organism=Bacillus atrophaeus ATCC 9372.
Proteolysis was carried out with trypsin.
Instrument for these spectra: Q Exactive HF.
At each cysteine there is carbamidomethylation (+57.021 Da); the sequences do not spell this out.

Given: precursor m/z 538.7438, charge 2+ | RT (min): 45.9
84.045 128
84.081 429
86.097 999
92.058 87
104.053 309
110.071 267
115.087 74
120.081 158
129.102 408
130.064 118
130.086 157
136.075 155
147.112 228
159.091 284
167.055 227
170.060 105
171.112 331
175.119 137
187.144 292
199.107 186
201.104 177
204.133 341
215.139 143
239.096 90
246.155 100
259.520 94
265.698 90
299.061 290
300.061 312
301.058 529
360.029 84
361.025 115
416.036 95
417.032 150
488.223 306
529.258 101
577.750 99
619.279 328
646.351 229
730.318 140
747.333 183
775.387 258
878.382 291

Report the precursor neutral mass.
Computed: 1075.473 Da. Method: (m/z − 1.00728) × 2.

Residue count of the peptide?
Peptide length = 9 residues.

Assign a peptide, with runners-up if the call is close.
TPMQWNDGK, very high, 99%

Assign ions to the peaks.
[(84.08, "imm K-NH3"), (129.10, "y1-H2O"), (204.13, "y2"), (171.11, "a2"), (619.28, "y5"), (104.05, "imm M"), (488.22, "y8²⁺"), (878.38, "y7"), (159.09, "imm W"), (147.11, "y1"), (199.11, "b2"), (747.33, "y6"), (130.09, "y1-NH3"), (730.32, "y6-NH3"), (84.05, "imm Q-NH3")]